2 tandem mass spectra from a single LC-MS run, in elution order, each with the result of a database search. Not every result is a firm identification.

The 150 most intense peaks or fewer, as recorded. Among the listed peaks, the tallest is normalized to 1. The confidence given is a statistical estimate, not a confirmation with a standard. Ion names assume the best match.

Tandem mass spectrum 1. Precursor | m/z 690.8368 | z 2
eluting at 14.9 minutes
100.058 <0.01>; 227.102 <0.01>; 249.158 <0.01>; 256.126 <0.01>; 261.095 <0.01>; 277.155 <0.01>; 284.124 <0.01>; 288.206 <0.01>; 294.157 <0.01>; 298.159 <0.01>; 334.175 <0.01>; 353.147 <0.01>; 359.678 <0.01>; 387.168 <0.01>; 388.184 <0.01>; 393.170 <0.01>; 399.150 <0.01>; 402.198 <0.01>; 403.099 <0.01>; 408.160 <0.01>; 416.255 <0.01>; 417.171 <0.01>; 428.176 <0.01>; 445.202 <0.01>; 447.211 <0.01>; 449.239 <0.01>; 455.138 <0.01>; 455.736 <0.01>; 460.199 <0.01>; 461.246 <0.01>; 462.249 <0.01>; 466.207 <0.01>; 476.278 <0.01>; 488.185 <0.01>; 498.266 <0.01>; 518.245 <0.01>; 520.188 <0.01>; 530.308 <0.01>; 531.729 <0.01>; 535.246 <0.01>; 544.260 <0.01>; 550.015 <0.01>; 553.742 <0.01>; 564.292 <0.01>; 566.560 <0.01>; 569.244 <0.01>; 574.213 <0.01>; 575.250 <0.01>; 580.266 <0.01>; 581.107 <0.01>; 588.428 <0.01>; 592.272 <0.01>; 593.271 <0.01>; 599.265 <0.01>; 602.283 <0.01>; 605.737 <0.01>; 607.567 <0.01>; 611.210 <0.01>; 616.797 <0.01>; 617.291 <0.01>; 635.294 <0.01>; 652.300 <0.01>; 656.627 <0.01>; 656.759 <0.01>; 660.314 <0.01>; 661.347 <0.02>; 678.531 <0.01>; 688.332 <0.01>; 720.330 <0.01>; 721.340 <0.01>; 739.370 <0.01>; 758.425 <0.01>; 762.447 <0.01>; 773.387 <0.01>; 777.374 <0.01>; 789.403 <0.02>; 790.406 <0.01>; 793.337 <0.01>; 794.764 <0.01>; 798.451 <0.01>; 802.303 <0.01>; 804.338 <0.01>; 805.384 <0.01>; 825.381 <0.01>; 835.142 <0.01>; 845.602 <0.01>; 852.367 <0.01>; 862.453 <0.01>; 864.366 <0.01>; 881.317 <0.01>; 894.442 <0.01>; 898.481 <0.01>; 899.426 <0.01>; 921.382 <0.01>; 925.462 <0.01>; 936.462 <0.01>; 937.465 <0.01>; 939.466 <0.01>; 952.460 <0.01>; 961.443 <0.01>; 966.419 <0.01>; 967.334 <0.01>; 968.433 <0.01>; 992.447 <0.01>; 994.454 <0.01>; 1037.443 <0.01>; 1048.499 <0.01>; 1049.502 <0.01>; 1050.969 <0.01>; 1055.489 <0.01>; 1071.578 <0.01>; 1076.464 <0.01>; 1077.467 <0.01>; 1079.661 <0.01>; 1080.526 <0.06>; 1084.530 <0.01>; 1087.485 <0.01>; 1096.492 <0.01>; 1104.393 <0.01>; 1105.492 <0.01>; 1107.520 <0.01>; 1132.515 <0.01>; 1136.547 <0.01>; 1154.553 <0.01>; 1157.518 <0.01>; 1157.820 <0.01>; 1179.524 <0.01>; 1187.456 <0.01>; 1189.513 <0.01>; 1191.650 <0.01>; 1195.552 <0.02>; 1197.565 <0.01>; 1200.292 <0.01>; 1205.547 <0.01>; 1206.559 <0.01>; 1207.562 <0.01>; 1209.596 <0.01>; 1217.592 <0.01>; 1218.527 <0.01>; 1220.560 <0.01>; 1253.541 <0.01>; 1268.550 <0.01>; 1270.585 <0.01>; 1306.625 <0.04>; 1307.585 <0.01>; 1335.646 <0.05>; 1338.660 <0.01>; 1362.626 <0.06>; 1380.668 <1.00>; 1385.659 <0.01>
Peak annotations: [(288.206, "y2+ +LR"), (530.308, "y4+ +NQ"), (661.347, "y5+ +M"), (789.403, "y6+ +Q"), (1080.526, "y9+ +SGF"), (1195.552, "y10+ +D"), (388.184, "b3+ +(+57.02)-KDS"), (445.202, "b4+ +G"), (592.272, "b5+ +F"), (720.330, "b6+ +Q"), (284.124, "b2-NH3+"), (428.176, "b4-NH3+"), (575.250, "b5-NH3+"), (1380.668, "p+"), (790.406, "y6+ M+1")]
Candidate sequences:
1. (+57.02)-KDSGFQMNQLR (confidence 25%)
2. K(+57.02)DSGFQMNQLR (confidence 15%)
3. other (confidence 60%)
Same sequence; the site is what is uncertain.

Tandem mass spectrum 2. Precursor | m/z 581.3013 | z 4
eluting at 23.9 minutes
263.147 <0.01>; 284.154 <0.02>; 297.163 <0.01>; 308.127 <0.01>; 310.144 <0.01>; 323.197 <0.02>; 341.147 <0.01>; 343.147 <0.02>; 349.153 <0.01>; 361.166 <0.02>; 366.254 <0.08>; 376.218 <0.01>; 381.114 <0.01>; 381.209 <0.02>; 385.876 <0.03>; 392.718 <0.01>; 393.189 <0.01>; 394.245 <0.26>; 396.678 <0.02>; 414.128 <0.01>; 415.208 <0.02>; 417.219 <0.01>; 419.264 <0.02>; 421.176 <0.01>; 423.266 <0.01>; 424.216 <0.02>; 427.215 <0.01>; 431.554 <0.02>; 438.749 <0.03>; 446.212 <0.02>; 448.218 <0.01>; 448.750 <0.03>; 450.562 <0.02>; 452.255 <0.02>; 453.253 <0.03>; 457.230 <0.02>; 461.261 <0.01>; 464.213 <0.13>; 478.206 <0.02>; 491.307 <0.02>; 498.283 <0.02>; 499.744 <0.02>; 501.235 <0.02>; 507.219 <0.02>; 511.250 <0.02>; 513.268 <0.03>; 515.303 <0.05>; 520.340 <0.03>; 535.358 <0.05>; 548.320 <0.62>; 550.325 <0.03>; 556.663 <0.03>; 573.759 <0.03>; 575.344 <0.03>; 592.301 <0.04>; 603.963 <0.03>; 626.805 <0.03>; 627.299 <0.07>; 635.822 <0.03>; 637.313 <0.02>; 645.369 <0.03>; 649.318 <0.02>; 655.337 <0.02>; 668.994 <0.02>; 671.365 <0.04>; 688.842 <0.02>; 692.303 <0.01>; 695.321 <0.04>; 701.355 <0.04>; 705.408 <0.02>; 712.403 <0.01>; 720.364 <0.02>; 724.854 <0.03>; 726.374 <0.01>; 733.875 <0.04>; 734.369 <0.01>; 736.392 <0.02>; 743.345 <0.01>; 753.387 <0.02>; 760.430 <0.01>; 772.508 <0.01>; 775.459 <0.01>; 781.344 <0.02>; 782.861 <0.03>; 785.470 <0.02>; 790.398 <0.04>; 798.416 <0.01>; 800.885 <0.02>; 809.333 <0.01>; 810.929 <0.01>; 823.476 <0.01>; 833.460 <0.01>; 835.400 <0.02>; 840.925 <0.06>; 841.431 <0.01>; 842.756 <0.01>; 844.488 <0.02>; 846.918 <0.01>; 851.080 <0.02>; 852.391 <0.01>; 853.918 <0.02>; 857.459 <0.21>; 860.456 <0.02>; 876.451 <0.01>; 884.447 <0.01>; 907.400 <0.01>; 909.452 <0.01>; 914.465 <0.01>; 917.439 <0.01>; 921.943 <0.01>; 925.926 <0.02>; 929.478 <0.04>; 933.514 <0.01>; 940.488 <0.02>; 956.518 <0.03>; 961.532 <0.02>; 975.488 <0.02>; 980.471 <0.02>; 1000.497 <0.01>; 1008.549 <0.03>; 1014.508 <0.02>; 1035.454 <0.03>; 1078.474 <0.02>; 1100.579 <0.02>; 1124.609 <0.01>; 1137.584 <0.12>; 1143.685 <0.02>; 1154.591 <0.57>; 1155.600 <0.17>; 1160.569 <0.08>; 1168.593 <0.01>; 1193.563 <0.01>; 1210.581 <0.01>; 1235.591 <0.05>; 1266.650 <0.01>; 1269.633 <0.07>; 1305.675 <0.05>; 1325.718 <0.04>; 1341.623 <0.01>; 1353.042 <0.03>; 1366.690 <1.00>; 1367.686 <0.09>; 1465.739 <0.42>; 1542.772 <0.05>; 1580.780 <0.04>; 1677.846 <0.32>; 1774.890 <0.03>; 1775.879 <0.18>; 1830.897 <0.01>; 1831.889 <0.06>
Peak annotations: no assignments
Candidate sequences: not identified

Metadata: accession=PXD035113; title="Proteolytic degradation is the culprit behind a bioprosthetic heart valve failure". Sample from Homo sapiens. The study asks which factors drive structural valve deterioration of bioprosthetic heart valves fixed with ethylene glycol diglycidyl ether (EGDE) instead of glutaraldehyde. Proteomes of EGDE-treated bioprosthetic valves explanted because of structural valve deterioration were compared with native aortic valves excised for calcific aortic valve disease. Protein digestion was performed with trypsin. Acquisition instrument: maXis.